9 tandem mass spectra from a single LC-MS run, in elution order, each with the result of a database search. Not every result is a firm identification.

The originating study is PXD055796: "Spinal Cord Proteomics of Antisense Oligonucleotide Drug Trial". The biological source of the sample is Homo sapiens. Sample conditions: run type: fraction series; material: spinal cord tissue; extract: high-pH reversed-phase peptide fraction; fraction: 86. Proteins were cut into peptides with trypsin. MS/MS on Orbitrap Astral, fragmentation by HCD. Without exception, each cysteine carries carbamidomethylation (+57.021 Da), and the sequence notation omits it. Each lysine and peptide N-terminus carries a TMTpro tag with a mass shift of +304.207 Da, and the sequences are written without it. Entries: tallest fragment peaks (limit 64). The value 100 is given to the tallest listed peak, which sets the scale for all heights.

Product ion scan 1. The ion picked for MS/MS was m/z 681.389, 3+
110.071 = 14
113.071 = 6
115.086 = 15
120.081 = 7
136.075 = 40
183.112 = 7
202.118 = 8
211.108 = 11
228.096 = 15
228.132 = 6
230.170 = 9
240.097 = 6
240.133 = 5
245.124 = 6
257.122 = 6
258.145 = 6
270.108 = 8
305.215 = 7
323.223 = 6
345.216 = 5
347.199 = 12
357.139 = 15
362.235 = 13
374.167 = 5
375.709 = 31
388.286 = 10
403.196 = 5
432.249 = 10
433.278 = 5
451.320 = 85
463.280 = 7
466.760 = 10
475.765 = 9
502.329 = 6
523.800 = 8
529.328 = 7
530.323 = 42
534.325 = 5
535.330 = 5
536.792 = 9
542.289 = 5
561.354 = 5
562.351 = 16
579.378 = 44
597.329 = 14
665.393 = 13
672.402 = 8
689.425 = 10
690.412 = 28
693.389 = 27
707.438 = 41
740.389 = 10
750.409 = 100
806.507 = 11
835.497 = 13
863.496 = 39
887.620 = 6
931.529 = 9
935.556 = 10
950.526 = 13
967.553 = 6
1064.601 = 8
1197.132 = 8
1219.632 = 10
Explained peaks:
  451.320 y1 +K
  579.378 y2 +Q
  707.438 y3 +Q
  806.507 y4 +V
  935.556 y5 +E
  362.235 b1 +G
  530.323 b3 +PA
  693.389 b4 +Y
  750.409 b5 +G
  863.496 b6 +L
  950.526 b7 +S
  562.351 y2-17
  689.425 y3-18
  690.412 y3-17
  502.329 a3
  665.393 a4
  835.497 a6
  228.132 VQ internal
  240.133 GLS-18 internal
  257.122 QQ internal
  258.145 GLS internal
  136.075 Imm-Y
  305.215 intact tag
ID: GPAYGLSREVQQK picked at isotope +1
Posterior probability: 0.90

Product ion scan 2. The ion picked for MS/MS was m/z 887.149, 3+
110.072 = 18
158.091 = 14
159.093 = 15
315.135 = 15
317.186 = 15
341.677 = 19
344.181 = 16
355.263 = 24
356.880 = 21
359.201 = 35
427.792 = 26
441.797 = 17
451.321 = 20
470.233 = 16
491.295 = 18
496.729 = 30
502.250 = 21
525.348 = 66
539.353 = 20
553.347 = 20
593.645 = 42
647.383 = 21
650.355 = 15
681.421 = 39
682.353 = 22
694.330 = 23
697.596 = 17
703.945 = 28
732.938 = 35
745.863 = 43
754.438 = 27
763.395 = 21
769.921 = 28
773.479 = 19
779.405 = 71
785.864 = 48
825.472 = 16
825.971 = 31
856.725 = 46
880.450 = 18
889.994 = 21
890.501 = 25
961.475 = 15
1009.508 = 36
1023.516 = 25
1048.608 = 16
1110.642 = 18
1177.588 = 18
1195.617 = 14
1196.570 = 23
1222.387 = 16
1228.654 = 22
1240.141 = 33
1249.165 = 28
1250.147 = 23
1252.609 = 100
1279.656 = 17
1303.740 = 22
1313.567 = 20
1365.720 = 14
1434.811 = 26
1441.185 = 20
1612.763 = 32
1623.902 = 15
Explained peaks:
  359.201 y3 +SPR
  682.353 y6 +PPE
  341.677 y6^2+
  779.405 y7 +P
  880.450 y8 +T
  1009.508 y9 +E
  1252.609 y11 +GW
  961.475 y18^2+
  539.353 b5^2+
  647.383 b7^2+ +SE
  825.472 b10^2+ +IGW
  889.994 b11^2+ +E
  158.091 y1-17
  470.233 y4-18
  496.729 y9-17^2+
  159.093 Imm-W
  825.971 b10^2+ isotope
  890.501 b11^2+ isotope
ID: KGSPVSEIGWETPPPESPR picked at isotope +1
Posterior probability: 0.99

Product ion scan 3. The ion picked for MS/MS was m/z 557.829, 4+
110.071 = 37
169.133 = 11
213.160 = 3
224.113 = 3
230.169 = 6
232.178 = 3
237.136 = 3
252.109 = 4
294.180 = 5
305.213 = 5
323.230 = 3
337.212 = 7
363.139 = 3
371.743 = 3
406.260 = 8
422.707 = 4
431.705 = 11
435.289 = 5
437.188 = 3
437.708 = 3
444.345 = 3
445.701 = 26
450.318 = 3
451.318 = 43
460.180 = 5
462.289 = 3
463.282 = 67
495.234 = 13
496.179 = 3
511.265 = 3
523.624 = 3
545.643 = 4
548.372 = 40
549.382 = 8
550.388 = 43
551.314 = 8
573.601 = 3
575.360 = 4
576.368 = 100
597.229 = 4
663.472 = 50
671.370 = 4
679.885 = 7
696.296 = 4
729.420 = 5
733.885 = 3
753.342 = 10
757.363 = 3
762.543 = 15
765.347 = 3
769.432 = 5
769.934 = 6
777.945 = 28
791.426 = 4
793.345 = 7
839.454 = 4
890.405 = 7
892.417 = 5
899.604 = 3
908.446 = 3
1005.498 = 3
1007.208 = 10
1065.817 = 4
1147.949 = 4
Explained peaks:
  451.318 y1 +K
  550.388 y2 +V
  663.472 y3 +I
  762.543 y4 +V
  899.604 y5 +H
  679.885 y9^2+
  729.420 y10^2+ +V
  777.945 y11^2+ +P
  551.314 y12^3+ +P
  406.260 b1 +T
  463.282 b2 +G
  576.368 b3 +L
  839.454 b13^2+
  671.370 y9-17^2+
  769.432 y11-17^2+
  435.289 a2
  548.372 a3
  213.160 VI internal
  224.113 NH-28 internal
  237.136 HV internal
  252.109 NH internal
  294.180 PPV internal
  496.179 DENH internal
  110.071 Imm-H
  305.213 intact tag
  769.934 y11-17^2+ isotope
ID: TGLPPVTDENHVIVK picked at isotope +1
Posterior probability: 0.99

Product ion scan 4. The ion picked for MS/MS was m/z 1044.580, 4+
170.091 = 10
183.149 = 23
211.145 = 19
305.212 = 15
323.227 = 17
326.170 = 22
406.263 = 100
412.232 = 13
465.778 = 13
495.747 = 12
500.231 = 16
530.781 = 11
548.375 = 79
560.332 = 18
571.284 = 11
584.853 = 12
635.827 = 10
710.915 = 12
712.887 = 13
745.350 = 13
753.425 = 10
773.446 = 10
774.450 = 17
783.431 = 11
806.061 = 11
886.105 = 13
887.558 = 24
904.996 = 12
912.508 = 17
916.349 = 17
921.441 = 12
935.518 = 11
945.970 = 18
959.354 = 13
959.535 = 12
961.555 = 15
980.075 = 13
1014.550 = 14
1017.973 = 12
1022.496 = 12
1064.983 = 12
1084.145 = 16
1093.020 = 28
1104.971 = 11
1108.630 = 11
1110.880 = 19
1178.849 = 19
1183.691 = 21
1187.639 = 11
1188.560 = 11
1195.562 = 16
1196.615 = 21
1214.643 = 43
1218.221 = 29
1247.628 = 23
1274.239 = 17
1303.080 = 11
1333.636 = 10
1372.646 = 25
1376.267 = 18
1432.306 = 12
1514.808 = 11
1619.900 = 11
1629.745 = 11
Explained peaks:
  548.375 y2 +PK
  887.558 y5 +PLE
  1183.691 y8 +PAQ
  1218.221 y17^2+
  406.263 b1 +T
  560.332 b3 +PG
  912.508 b7
  1214.643 b10 +QSS
  1196.615 b10-18
  326.170 PID internal
  773.446 PQKD internal
  305.212 intact tag
  774.450 PQKD internal isotope
ID: TPGPPSAQSSPIDAQPATPLPQKDPAQPLEPK picked at isotope +2
Posterior probability: 0.90

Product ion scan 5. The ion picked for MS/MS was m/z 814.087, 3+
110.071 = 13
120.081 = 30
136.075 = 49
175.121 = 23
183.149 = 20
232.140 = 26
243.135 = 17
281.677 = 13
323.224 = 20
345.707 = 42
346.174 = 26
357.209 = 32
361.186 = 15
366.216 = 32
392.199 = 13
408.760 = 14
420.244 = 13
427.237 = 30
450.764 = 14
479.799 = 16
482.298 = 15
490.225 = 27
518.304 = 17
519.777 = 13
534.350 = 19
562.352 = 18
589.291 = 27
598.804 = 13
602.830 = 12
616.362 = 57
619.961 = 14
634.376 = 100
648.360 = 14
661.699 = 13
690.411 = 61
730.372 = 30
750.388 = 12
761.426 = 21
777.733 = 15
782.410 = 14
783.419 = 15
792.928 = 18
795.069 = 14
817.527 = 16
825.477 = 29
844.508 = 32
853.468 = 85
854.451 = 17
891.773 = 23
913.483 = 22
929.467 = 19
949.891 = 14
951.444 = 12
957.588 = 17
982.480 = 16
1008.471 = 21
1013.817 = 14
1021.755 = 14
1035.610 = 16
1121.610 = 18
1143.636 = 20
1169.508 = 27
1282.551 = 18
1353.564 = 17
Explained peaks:
  175.121 y1 +R
  232.140 y2 +G
  361.186 y3 +E
  490.225 y4 +E
  589.291 y5 +V
  1008.471 y8 +QYQ
  1282.551 y10 +NC
  420.244 b1 +D
  634.376 b3 +LT
  844.508 b5 +PL
  957.588 b6 +I
  616.362 b3-18
  136.075 Imm-Y
ID: DLTPLILSNCQYQVEEGR picked at isotope +1
Posterior probability: 0.99

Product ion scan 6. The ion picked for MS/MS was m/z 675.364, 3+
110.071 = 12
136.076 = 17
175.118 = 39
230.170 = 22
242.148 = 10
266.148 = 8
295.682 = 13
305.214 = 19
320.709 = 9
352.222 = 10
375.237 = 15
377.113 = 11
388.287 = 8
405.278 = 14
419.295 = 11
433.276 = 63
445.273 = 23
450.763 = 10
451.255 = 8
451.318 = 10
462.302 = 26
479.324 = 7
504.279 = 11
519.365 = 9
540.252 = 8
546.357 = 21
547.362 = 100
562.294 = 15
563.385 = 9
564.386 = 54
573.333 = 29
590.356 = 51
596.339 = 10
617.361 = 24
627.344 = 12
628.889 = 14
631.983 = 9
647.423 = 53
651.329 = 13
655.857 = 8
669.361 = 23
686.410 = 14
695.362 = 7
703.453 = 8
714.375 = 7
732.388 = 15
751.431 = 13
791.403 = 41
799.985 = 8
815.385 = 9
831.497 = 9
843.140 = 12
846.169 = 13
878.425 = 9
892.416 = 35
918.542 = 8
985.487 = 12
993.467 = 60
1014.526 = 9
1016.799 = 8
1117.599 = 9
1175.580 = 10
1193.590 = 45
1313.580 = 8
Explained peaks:
  175.118 y1 +R
  375.237 y3 +SL
  504.279 y4 +E
  617.361 y5 +L
  732.388 y6 +D
  892.416 y7 +C
  993.467 y8 +T
  1193.590 y10 +SL
  462.302 b1 +R(cit)
  590.356 b2 +Q
  295.682 b2^2+
  703.453 b3 +L
  352.222 b3^2+
  831.497 b4 +Q
  918.542 b5 +S
  714.375 y6-18
  1175.580 y10-18
  573.333 b2-17
  686.410 b3-17
  450.763 b5-18^2+
  451.255 b5-17^2+
  695.362 b9-18^2+
  669.361 parent-18^3+
  377.113 TCD internal
  305.214 intact tag
ID: R(cit)QLQSLTCDLESLR
Posterior probability: 0.90

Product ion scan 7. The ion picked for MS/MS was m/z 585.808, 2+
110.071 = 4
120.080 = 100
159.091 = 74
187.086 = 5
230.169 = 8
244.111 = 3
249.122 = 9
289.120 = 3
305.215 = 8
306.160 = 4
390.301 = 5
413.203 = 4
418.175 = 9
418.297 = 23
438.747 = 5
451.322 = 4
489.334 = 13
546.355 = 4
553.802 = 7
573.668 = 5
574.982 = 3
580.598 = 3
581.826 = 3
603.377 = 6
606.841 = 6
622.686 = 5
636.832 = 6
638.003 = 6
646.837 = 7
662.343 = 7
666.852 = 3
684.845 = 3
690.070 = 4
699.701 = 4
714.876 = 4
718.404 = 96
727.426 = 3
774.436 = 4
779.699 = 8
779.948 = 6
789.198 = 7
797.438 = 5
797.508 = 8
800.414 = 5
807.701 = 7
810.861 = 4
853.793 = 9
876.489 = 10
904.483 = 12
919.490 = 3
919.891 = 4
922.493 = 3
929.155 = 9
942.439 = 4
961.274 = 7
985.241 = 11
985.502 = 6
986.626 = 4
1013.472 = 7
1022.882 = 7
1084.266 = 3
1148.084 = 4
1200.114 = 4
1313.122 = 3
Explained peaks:
  418.297 b1 +L
  489.334 b2 +A
  546.355 b3 +G
  603.377 b4 +G
  718.404 b5 +D
  904.483 b6 +W
  249.122 y2-18
  390.301 a1
  876.489 a6
  120.080 Imm-F
  159.091 Imm-W
  305.215 intact tag
ID: LAGGDWFT
Posterior probability: 0.95

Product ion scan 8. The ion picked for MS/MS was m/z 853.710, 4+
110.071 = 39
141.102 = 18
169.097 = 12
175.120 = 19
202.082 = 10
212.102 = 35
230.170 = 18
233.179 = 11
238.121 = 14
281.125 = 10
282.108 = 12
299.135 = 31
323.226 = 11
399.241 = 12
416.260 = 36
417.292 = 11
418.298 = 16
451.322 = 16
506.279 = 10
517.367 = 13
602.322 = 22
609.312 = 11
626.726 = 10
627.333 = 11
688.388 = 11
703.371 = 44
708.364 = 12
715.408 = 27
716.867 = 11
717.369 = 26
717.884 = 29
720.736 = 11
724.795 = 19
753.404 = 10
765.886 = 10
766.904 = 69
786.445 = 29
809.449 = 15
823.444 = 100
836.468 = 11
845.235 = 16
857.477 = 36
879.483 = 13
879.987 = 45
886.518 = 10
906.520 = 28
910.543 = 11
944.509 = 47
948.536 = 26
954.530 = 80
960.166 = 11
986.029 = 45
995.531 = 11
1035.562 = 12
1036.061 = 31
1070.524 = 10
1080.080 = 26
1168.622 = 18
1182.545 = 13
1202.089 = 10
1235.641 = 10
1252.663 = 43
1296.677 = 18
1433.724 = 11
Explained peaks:
  175.120 y1 +R
  416.260 y3 +LQ
  602.322 y5 +AD
  715.408 y6 +I
  786.445 y7 +A
  857.477 y8 +A
  954.530 y9 +P
  1252.663 y12 +PNS
  418.298 b1 +L
  517.367 b2 +V
  948.536 b6
  1168.622 b8 +GY
  1296.677 b10 +AG
  1433.724 b11 +H
  717.369 b11^2+
  766.904 b12^2+ +V
  823.444 b13^2+ +I
  879.987 b14^2+ +I
  944.509 b15^2+ +E
  1080.080 b18^2+ +TVA
  1235.641 y12-17
  703.371 y14-17^2+
  753.404 y15-18^2+
  708.364 b11-18^2+
  986.029 b16-18^2+
  1035.562 b17-18^2+
  1036.061 b17-17^2+
  141.102 AP-28 internal
  169.097 AP internal
  202.082 NS internal
  212.102 PN internal
  281.125 PNS-18 internal
  299.135 PNS internal
  110.071 Imm-H
ID: LVQSTDGYAGHVIIETVAPNSPAAIADLQR picked at isotope +1
Posterior probability: 0.99

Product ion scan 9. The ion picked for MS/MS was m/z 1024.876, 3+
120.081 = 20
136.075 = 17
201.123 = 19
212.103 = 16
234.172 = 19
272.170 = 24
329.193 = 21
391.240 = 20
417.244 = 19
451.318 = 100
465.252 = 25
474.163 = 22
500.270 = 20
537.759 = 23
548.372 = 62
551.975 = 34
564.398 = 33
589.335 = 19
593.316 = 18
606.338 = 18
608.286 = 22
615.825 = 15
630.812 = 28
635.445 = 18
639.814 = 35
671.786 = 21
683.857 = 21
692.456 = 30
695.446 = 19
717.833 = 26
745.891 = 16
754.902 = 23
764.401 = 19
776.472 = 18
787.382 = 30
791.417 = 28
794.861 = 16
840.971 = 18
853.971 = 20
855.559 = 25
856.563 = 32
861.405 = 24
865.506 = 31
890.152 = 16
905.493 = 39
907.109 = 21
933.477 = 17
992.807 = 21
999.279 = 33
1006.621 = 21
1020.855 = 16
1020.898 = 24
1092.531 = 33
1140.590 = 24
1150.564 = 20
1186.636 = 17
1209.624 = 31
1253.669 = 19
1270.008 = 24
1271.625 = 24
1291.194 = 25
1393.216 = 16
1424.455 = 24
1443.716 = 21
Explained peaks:
  451.318 y1 +K
  564.398 y2 +L
  635.445 y3 +A
  692.456 y4 +G
  606.338 b3 +VSN(deam)
  791.417 b6 +GAG
  1209.624 b10
  1092.531 b9-18
  120.081 Imm-F
ID: VSN(deam)GAGTMSVSLVADENPFAQGALK
Posterior probability: 0.80